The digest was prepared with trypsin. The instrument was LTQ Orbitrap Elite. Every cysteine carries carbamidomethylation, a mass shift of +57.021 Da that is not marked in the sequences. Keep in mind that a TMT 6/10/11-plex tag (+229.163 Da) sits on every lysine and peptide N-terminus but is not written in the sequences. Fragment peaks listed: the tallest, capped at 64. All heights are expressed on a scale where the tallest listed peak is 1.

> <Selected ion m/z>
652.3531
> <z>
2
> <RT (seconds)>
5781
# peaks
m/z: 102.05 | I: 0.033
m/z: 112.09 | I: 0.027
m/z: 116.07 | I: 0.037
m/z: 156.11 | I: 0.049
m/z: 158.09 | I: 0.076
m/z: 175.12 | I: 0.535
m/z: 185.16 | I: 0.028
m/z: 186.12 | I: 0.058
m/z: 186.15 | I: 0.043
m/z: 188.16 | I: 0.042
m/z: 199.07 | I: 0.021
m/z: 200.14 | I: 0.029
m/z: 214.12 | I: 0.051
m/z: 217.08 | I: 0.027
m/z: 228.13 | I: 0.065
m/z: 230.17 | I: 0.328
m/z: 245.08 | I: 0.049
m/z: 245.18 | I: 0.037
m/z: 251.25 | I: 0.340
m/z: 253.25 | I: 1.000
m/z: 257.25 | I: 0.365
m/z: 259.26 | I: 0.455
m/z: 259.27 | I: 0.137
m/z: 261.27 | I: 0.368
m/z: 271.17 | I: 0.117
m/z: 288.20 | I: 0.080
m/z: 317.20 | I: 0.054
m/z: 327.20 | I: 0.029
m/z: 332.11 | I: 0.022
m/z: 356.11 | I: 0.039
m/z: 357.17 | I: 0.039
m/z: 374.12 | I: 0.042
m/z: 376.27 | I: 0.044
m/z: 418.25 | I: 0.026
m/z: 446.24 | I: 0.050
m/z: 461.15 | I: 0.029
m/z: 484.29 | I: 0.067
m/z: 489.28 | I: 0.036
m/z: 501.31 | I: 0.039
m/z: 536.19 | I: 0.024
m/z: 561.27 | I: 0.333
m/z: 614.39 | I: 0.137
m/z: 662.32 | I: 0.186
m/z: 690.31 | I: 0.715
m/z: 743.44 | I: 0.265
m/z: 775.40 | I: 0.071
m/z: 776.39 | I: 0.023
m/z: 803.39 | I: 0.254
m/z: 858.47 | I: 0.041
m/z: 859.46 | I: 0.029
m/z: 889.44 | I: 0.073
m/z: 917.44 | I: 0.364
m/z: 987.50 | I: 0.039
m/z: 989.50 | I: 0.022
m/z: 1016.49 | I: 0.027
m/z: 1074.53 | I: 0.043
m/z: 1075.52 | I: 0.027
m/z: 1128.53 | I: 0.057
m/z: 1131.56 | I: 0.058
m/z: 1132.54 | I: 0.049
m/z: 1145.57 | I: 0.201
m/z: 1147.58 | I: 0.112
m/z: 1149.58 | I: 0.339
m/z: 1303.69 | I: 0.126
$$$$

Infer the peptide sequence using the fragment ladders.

Precursor m/z = 652.3531, charge = 2+, neutral mass = 1302.692 Da.

Reading from the C-terminal end, the y series starts at water plus a proton (19.018):
y1 175.12: +156.10 = R
y2 288.20: +113.08 = L/I
y4 501.31: +213.11 = a gap, perhaps G + R, or N + V
y5 614.39: +113.08 = L/I
y6 743.44: +129.05 = E
y7 858.47: +115.03 = D
y8 987.50: +129.03 = E
Gap between the last y ion and the whole peptide (MH+): 316.20 = S with the terminal +229.16

b series from the N-terminal end, starting value H+ (1.007):
b1 317.20: +316.19 = S with the terminal +229.16
b2 446.24: +129.04 = E
b3 561.27: +115.03 = D
b4 690.31: +129.04 = E
b5 803.39: +113.08 = L/I
b6 917.44: +114.05 = N
From the final b ion to the full peptide (MH+, water subtracted): 368.25 = a gap, not read here

Between the cleavages of b 917.44 and y 288.20, by the precursor mass: 99.07 = V

The match is SEDEINVLR (calculated mass 1302.698 Da). The steps do not tell L from I, so the letters chosen there are not shown by the ladders.

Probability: 0.99
Identified fragments:
- 102.05: imm. E
- 112.09: imm. R-NH3
- 158.09: y1-NH3
- 175.12: y1
- 230.17: tag ion
- 271.17: y2-NH3
- 288.20: y2
- 317.20: b1
- 327.20: int(INV)
- 356.11: int(EDE-H2O)
- 357.17: int(EIN)
- 374.12: int(EDE)
- 418.25: a2
- 446.24: b2
- 484.29: y4-NH3
- 501.31: y4
- 561.27: b3
- 614.39: y5
- 662.32: a4
- 690.31: b4
- 743.44: y6
- 775.40: a5
- 803.39: b5
- 858.47: y7
- 889.44: a6
- 917.44: b6
- 987.50: y8